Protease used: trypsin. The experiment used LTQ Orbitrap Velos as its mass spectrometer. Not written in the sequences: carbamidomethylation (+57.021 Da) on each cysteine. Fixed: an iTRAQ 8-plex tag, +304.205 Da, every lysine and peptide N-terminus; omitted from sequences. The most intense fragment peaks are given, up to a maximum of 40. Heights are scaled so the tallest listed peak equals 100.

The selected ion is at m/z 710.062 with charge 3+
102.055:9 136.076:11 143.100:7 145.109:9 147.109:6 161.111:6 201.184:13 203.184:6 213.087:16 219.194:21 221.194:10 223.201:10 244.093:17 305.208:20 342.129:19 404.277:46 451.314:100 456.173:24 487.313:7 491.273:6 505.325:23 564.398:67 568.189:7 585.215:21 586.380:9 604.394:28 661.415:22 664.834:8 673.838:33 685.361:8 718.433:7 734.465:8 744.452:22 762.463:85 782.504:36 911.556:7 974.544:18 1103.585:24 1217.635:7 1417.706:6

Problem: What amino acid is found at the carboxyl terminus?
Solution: K, that is, lysine.

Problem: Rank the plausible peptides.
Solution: VTVGTPDENEAFLK [0.99]

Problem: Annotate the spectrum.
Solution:
102.055 → Imm-E
213.087 → PD internal
244.093 → EN internal
342.129 → PDE internal
404.277 → b1
451.314 → y1
456.173 → PDEN internal
487.313 → b2-H2O
505.325 → b2
564.398 → y2
585.215 → PDENE internal
586.380 → b3-H2O
604.394 → b3
661.415 → b4
734.465 → a5
744.452 → b5-H2O
762.463 → b5
782.504 → y4
911.556 → y5
974.544 → b7
1103.585 → b8
1217.635 → b9
1417.706 → b11

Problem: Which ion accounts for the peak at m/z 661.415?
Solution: m/z 661.415 is identified as b4, representing the first 4 residues (VTVG), charge 1+.

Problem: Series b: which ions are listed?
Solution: b1, b2, b3, b4, b5, b7, b8, b9 and b11.

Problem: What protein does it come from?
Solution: histidinol-phosphate transaminase (PHATRDRAFT_38891, B7G747), residues 350 to 363.